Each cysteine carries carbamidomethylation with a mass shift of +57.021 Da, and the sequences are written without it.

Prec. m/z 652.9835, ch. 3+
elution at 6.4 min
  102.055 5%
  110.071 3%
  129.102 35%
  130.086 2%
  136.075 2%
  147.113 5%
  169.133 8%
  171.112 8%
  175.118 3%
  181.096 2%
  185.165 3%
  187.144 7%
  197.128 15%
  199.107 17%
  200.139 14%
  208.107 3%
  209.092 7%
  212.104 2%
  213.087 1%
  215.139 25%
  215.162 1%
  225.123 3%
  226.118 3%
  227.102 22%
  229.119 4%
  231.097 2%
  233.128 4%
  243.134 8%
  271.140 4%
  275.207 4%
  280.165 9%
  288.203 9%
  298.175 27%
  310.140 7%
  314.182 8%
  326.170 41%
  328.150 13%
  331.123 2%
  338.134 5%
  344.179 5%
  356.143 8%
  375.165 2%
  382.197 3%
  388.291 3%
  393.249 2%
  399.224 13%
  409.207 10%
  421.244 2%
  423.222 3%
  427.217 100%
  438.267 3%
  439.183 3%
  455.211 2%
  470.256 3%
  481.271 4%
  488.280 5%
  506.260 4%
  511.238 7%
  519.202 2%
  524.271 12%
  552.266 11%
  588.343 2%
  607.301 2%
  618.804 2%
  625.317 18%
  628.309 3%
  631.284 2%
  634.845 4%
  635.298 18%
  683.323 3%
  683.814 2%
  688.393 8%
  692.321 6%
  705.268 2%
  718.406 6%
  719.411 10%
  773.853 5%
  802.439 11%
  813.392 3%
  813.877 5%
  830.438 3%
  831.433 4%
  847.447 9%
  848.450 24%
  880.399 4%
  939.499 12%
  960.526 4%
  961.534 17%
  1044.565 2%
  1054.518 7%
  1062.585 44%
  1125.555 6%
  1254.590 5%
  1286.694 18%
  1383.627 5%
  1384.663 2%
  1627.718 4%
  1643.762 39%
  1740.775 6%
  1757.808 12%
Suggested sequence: AKNPYEEADHNSLAEIR (prob. 0.99)
Formula: C83H129N25O30
Calculated monoisotopic mass: 1955.9337 Da
Precursor mass error: -2.6 ppm
Bonds covered: 13 of 16
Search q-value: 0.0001
Precursor neutral mass: 1955.929 Da
Residues the ladder does not order: A1-K2, S12-L13, A14-E15
Peaks accounted for:
102.055,immonium E
110.071,immonium H
136.075,immonium Y
175.118,y1
200.139,b2
288.203,y2
314.182,b3
375.165,int NPY
470.256,y8++
488.280,y4
618.804,y11-H2O++
683.323,y12-H2O++
683.814,y12-NH3++
688.393,y6
692.321,y12++
705.268,int PYEEAD
773.853,y13++
802.439,y7
813.392,y14-H2O++
813.877,y14-NH3++
939.499,y8
1054.518,y9
1125.555,y10
1254.590,y11
1383.627,y12
1643.762,y14
1740.775,y15-NH3
1757.808,y15

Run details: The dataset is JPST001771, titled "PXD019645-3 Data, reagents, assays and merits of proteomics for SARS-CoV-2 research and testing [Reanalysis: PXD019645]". The digestion used trypsin. The instrument used was Orbitrap Fusion Lumos.